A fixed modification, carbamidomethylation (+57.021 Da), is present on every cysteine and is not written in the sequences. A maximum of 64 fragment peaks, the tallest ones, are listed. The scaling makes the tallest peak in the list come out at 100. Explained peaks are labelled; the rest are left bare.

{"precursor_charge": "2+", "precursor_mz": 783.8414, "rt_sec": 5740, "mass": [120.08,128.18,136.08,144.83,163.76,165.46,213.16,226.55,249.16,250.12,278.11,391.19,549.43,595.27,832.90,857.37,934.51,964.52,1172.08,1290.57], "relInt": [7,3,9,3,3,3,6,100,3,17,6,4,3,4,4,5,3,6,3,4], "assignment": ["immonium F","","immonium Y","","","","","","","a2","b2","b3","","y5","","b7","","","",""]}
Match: NYLDGFFDGFDEK
Confidence: highly likely
Formula: C73H95N15O24
Calculated monoisotopic mass: 1565.6674 Da
Error: +0.5 ppm
Intensity explained: 26%
Bonds covered: 4 of 12
Observed mass: 1565.668 Da
Stretches of unproven order: N1-Y2, D4-F7, G9-K13

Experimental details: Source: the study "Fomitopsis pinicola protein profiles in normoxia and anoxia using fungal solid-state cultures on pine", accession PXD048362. Organism(s): Fomitopsis pinicola. Digest: trypsin. Tandem mass spectra were obtained on Orbitrap Exploris 480.